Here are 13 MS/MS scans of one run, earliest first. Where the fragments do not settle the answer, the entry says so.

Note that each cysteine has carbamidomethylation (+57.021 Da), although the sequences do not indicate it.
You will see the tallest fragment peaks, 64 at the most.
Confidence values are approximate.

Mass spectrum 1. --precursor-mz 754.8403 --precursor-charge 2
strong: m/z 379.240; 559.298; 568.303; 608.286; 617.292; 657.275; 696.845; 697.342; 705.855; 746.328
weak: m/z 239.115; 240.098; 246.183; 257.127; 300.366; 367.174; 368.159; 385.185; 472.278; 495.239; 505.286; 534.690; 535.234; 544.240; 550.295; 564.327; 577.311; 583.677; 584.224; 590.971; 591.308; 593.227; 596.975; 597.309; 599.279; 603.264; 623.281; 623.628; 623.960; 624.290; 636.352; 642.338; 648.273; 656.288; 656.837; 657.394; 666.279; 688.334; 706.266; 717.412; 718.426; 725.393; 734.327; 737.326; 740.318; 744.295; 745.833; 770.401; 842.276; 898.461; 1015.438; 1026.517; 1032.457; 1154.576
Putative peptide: QQQQQQHGS[Phospho]PTR[Label:13C(6)]
Match probability: 0.98
Peak assignments: {"746.328": "prec-NH3++", "379.240": "y3", "705.855": "prec-H3PO4++", "505.286": "y5-H3PO4", "745.833": "prec-H2O++", "642.338": "y6-H3PO4", "240.098": "b2-NH3", "257.127": "b2", "239.115": "b2-H2O", "368.159": "b3-NH3", "1154.576": "y10-H3PO4", "898.461": "y8-H3PO4", "495.239": "b4-H2O", "367.174": "b3-H2O", "603.264": "y5", "1032.457": "b9-H3PO4", "385.185": "b3", "740.318": "y6", "770.401": "y7-H3PO4", "1026.517": "y9-H3PO4"}

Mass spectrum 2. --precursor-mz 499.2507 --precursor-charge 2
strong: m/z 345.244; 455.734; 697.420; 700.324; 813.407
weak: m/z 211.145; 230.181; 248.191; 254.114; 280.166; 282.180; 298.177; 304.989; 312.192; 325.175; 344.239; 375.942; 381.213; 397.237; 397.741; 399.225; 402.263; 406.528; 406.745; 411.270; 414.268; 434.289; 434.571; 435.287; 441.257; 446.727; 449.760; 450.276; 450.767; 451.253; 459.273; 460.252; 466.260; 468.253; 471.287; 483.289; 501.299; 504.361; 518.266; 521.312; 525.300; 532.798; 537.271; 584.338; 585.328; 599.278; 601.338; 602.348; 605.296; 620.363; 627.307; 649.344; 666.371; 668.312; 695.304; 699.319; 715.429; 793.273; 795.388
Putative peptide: SPITSS[Phospho]PPK[Label:2H(4)]
Match probability: 0.95
Peak assignments: {"345.244": "y3", "700.324": "y6", "813.407": "y7", "455.734": "y8++", "602.348": "y6-H3PO4", "715.429": "y7-H3PO4", "501.299": "y5-H3PO4", "248.191": "y2", "414.268": "y4-H3PO4", "211.145": "int(PI)", "298.177": "b3", "406.745": "y8-H3PO4++", "280.166": "b3-H2O", "599.278": "y5", "399.225": "b4", "381.213": "b4-H2O", "312.192": "int(PIT)", "446.727": "y8-H2O++", "230.181": "y2-H2O"}

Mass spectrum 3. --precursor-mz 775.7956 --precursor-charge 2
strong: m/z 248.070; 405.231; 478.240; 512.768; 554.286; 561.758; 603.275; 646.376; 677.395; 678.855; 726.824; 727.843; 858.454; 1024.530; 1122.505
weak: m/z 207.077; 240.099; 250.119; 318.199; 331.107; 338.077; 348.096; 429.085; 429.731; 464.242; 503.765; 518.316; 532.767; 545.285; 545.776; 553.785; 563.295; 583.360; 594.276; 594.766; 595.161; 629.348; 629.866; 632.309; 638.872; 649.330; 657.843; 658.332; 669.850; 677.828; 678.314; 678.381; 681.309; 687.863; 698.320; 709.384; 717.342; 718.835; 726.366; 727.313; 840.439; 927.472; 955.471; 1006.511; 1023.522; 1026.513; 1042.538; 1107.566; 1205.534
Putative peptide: SCT[Phospho]PS[Phospho]PDQISHR[Label:13C(6)]
Match probability: 0.99
Peak assignments: {"1024.530": "y9-H3PO4", "858.454": "y7", "603.275": "y10-H3PO4++", "512.768": "y9-H3PO4++", "248.070": "b2", "405.231": "y3", "561.758": "y9++", "1122.505": "y9", "646.376": "y5", "429.085": "b3", "518.316": "y4", "429.731": "y7++", "595.161": "b5-H3PO4", "331.107": "b3-H3PO4", "1205.534": "y10-H3PO4", "318.199": "y2", "927.472": "y8-H3PO4", "464.242": "y8-H3PO4++", "840.439": "y7-H2O", "629.348": "y5-NH3"}

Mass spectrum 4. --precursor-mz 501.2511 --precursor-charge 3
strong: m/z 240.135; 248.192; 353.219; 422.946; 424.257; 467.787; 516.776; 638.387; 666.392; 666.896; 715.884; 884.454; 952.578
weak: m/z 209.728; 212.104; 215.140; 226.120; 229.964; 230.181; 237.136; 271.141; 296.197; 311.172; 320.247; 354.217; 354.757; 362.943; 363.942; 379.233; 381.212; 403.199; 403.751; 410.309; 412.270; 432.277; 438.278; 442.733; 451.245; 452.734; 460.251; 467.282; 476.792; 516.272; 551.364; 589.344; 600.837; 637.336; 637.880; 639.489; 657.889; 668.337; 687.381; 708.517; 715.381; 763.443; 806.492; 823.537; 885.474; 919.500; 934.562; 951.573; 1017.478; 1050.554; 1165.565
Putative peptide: TLNGVSS[Phospho]PPHPSPK[Label:2H(4)]
Match probability: 0.65
Close rivals: TLNGVS[Phospho]SPPHPSPK[Label:2H(4)] (prob. 0.25)
The site of the modification is ambiguous.
Peak assignments, taking the likeliest candidate: {"248.192": "y2", "666.392": "y6", "763.443": "y7", "215.140": "b2", "919.500": "y9-H3PO4", "432.277": "y4", "230.181": "y2-H2O", "311.172": "b3-H2O", "460.251": "y9-H3PO4++", "1017.478": "y9"}

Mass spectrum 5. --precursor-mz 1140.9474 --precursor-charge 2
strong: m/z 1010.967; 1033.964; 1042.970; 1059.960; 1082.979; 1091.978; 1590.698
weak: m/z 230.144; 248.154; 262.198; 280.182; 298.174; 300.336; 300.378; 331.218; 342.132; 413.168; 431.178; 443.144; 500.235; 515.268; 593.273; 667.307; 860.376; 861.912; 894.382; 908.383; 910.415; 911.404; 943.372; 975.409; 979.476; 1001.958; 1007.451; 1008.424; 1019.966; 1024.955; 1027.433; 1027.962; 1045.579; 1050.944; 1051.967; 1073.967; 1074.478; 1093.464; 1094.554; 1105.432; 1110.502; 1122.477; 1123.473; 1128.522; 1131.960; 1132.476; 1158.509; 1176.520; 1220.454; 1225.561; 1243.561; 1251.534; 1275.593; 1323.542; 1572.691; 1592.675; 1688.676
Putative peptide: R[Label:13C(6)]VS[Phospho]S[Phospho]DEEHTVDSCISDM[Oxidation]K[Label:2H(4)]
Match probability: 0.70
Close rivals: R[Label:13C(6)]VS[Phospho]SDEEHT[Phospho]VDSCISDM[Oxidation]K[Label:2H(4)] (prob. 0.10); R[Label:13C(6)]VSS[Phospho]DEEHT[Phospho]VDSCISDM[Oxidation]K[Label:2H(4)] (prob. 0.05)
The site of the modification is ambiguous.
Peak assignments, taking the likeliest candidate: {"298.174": "y2", "262.198": "b2", "860.376": "y7", "1074.478": "y9", "911.404": "y8-CH4SO", "331.218": "b3-H3PO4", "500.235": "y4", "943.372": "b16-H3PO4++", "1323.542": "b11-H3PO4", "975.409": "y8"}

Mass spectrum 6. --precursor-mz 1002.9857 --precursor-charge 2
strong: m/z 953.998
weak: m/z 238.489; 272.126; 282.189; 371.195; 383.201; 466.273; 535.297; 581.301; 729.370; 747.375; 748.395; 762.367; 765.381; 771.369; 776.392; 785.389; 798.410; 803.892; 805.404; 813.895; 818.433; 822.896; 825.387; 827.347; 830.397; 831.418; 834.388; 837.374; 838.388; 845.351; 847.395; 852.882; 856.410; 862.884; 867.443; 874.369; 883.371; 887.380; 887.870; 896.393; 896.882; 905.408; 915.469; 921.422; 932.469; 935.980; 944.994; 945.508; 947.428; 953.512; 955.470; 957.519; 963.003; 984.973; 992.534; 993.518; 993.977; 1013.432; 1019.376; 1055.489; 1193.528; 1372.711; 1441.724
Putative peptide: AAEVVASAMR[Label:13C(6)]PGPES[Phospho]PSTR[Label:13C(6)]
Match probability: 0.80
Peak assignments: {"953.998": "prec-H3PO4++", "466.273": "y4", "1441.724": "b15-H3PO4", "992.534": "b10", "993.977": "prec-H2O++", "915.469": "y9-H3PO4", "1013.432": "y9", "1372.711": "b14", "371.195": "b4", "535.297": "y5-H3PO4", "272.126": "b3", "282.189": "y2", "867.443": "y16++", "818.433": "y16-H3PO4++"}

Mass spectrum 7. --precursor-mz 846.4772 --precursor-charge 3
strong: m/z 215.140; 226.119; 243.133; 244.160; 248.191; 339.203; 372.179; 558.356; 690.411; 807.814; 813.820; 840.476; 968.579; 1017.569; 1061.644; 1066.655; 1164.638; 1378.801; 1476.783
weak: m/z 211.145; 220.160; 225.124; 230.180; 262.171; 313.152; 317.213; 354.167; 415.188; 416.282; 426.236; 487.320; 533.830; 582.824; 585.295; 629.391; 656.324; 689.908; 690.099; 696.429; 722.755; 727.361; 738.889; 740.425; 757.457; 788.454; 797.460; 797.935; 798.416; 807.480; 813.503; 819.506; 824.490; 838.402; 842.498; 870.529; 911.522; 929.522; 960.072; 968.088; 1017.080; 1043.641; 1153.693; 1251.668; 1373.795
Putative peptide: ELEK[Label:2H(4)]PIQSK[Label:2H(4)]PQSPVIQAAAVS[Phospho]PK[Label:2H(4)]
Match probability: 0.99
Peak assignments: {"968.579": "y19-H3PO4++", "813.820": "prec-H3PO4+++", "244.160": "y5-H3PO4++", "1017.569": "y19++", "558.356": "y6-H3PO4", "1066.655": "y11-H3PO4", "1378.801": "y14-H3PO4", "1164.638": "y11", "248.191": "y2", "215.140": "a2", "1476.783": "y14", "243.133": "b2", "372.179": "b3", "690.411": "y14-H3PO4++ 13C", "226.119": "int(PQ)", "1061.644": "b9", "840.476": "prec-H2O+++", "339.203": "int(PIQ)", "870.529": "y9-H3PO4", "1153.693": "y12-H3PO4", "838.402": "y8-NH3", "225.124": "b2-H2O", "1251.668": "y12", "262.171": "int(EK[Label:2H(4)])", "689.908": "y14-H3PO4++", "738.889": "y14++", "313.152": "int(PQS)", "415.188": "y3", "842.498": "b7", "727.361": "y7", "757.457": "y8-H3PO4", "426.236": "int(PIQS)", "416.282": "y4-H3PO4", "629.391": "y7-H3PO4", "722.755": "y20+++", "1043.641": "b9-H2O", "656.324": "y6", "317.213": "y3-H3PO4", "696.429": "b6-H2O", "533.830": "y11-H3PO4++", "585.295": "y5", "929.522": "b8", "354.167": "b3-H2O", "211.145": "int(PI)", "824.490": "b7-H2O", "230.180": "y2-H2O", "911.522": "b8-H2O", "487.320": "y5-H3PO4", "582.824": "y11++", "220.160": "int(SK[Label:2H(4)])", "1373.795": "b12"}

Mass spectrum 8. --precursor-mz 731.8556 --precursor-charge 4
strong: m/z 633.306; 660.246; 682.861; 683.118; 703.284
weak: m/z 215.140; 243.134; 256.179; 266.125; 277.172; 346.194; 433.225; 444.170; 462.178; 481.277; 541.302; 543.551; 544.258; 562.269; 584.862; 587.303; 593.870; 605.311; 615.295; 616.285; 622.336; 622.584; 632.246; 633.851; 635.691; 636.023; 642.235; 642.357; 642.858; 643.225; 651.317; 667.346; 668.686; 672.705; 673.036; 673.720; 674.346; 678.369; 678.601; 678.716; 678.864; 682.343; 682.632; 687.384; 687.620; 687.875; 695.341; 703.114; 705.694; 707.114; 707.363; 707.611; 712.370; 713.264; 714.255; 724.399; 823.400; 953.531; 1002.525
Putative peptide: unknown

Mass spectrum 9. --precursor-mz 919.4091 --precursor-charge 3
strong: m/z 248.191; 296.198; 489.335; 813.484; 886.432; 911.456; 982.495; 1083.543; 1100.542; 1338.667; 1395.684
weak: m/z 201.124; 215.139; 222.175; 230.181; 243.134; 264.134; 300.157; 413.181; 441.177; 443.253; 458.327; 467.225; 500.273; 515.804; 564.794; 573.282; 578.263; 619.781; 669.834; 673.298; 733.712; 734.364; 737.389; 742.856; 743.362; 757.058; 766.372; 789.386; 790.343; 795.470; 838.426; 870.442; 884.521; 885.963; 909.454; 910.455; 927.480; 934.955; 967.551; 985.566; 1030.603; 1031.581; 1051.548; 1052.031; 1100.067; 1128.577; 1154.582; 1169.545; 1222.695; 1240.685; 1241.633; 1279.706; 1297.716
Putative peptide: EYS[Phospho]PPYAPSHQQYPPSHAT[Phospho]PLPK[Label:2H(4)]
Match probability: 0.60
Close rivals: EYS[Phospho]PPYAPSHQQYPPS[Phospho]HATPLPK[Label:2H(4)] (prob. 0.30)
The site of the modification is ambiguous.
Peak assignments, taking the likeliest candidate: {"248.191": "y2", "1100.542": "y19++", "886.432": "y15++", "1128.577": "y10", "458.327": "y4", "1030.603": "y10-H3PO4", "564.794": "y10++", "766.372": "y20+++", "934.955": "y16++", "1051.548": "y19-H3PO4++", "1100.067": "y20-H3PO4++", "515.804": "y10-H3PO4++", "885.963": "y16-H3PO4++", "230.181": "y2-H2O", "790.343": "b7-H3PO4"}

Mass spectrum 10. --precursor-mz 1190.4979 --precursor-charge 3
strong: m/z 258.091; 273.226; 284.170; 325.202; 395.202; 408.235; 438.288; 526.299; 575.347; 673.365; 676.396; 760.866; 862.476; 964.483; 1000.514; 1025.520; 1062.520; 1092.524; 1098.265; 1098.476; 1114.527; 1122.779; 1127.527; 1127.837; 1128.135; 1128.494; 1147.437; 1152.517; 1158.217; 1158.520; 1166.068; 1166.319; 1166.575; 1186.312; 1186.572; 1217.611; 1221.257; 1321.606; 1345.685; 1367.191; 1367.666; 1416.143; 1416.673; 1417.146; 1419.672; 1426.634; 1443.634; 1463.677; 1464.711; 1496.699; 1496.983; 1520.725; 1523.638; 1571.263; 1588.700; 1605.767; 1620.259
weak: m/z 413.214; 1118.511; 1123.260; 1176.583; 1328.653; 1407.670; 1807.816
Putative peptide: IALESEGR[Label:13C(6)]PEEQMESDNCS[Phospho]GGDDDWTHLSSK[Label:2H(4)]
Match probability: 0.85
Close rivals: IALESEGR[Label:13C(6)]PEEQMES[Phospho]DNCSGGDDDWTHLSSK[Label:2H(4)] (prob. 0.05)
The site of the modification is ambiguous.
Peak assignments, taking the likeliest candidate: {"862.476": "b8", "325.202": "y3", "1605.767": "b14", "1092.524": "y9", "1588.700": "b14-NH3", "1345.685": "b12", "1321.606": "y12", "438.288": "y4", "1217.611": "b11", "575.347": "y5", "676.396": "y6", "1807.816": "b16", "1328.653": "b12-NH3"}

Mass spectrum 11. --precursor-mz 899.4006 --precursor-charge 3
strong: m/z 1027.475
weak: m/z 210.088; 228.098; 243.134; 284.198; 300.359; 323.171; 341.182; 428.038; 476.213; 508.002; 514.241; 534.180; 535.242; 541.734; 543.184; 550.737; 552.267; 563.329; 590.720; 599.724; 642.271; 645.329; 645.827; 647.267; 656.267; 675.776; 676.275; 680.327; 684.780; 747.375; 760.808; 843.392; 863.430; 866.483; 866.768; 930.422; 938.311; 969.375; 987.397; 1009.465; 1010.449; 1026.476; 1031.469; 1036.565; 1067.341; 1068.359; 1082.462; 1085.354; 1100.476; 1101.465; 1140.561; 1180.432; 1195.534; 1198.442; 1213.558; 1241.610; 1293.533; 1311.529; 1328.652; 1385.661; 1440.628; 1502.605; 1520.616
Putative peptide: ESSHNS[Phospho]SFELIGSTIPSYQPCNR[Label:13C(6)]
Match probability: 0.30
Close rivals: ESS[Phospho]HNSSFELIGSTIPSYQPCNR[Label:13C(6)] (prob. 0.25); ES[Phospho]SHNSSFELIGSTIPSYQPCNR[Label:13C(6)] (prob. 0.25); ESSHNSS[Phospho]FELIGSTIPSYQPCNR[Label:13C(6)] (prob. 0.15)
The site of the modification is ambiguous.
Peak assignments, taking the likeliest candidate: {"1027.475": "y8", "552.267": "y4", "514.241": "y8++", "1180.432": "b10-H2O", "1198.442": "b10", "599.724": "b10++", "1067.341": "b9-H2O", "543.184": "b9++", "1085.354": "b9", "1385.661": "y12", "1140.561": "y9", "930.422": "y7", "843.392": "y6", "590.720": "b10-H2O++", "1010.449": "y8-NH3", "680.327": "y5", "476.213": "int(PSYQ)", "535.242": "y4-NH3", "684.780": "b12++", "656.267": "b11++", "1100.476": "b10-H3PO4", "1311.529": "b11", "1009.465": "y8-H2O", "647.267": "b11-H2O++", "938.311": "b8-H2O", "676.275": "b12-H2O++ 13C", "1241.610": "y10", "675.776": "b12-H2O++", "1213.558": "b11-H3PO4", "243.134": "int(EL)", "284.198": "int(LIG)", "550.737": "b10-H3PO4++", "1328.652": "y11", "534.180": "b9-H2O++"}

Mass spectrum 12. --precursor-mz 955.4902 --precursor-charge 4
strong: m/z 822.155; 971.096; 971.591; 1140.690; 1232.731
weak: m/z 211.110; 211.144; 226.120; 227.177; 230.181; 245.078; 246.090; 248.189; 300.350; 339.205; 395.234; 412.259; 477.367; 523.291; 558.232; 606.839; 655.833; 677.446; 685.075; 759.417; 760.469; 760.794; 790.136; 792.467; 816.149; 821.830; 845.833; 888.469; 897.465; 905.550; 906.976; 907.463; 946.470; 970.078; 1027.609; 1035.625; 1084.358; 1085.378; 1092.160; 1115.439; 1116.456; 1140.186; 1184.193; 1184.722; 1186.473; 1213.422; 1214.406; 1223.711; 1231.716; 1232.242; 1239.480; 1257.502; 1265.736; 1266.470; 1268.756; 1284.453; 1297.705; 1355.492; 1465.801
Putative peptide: LLEDS[Phospho]DSEDEAAPSPLQPALR[Label:13C(6)]PNPTAILDEAPK[Label:2H(4)]PK[Label:2H(4)]
Match probability: 0.45
Close rivals: LLEDSDS[Phospho]EDEAAPSPLQPALR[Label:13C(6)]PNPTAILDEAPK[Label:2H(4)]PK[Label:2H(4)] (prob. 0.40)
The site of the modification is ambiguous.
Peak assignments, taking the likeliest candidate: {"971.591": "y18++", "1232.731": "y23++", "1140.690": "y21++", "822.155": "y23+++", "339.205": "int(PLQ)", "1035.625": "y19++", "760.794": "y21+++", "1257.502": "b12-H3PO4", "230.181": "y2-H2O", "1084.358": "b9", "1184.193": "y22++", "1213.422": "b10", "1355.492": "b12", "245.078": "int(ED)", "1284.453": "b11", "477.367": "y4", "1092.160": "y20++", "523.291": "int(PSPLQ)", "1186.473": "b11-H3PO4", "905.550": "y8", "211.144": "int(PL)", "248.189": "y2", "845.833": "y24+++", "1115.439": "b10-H3PO4", "792.467": "y7", "677.446": "y6", "227.177": "b2", "1223.711": "y23-H2O++", "226.120": "int(QP)"}

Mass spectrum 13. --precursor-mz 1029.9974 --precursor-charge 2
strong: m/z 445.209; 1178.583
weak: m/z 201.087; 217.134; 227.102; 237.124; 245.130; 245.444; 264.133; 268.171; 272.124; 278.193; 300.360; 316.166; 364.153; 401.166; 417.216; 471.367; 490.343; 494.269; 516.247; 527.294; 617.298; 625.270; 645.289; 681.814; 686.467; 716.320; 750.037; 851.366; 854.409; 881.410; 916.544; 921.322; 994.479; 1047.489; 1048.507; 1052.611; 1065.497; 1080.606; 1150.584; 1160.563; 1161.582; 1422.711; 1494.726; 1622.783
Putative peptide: SLS[Phospho]RTPETLLPFAEAEAF
Match probability: 0.40
Close rivals: SLSRT[Phospho]PETLLPFAEAEAF (prob. 0.40); S[Phospho]LSRTPETLLPFAEAEAF (prob. 0.10)
The site of the modification is ambiguous.
Peak assignments, taking the likeliest candidate: {"1178.583": "b10", "445.209": "int(PFAE)", "516.247": "int(PFAEA)", "645.289": "int(PFAEAE)", "316.166": "int(PFA)", "1080.606": "b10-H3PO4", "625.270": "b5", "881.410": "y8", "1047.489": "b9-H2O", "1160.563": "b10-H2O", "527.294": "b5-H3PO4", "1422.711": "b12", "1150.584": "a10", "1065.497": "b9", "1622.783": "b14", "272.124": "int(AEA)", "237.124": "y2", "401.166": "int(AEAE)", "851.366": "b7", "994.479": "y9"}

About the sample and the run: The sample material stems from Homo sapiens. The digest was prepared with trypsin. Instrument: Q Exactive HF-X (fragmentation by HCD).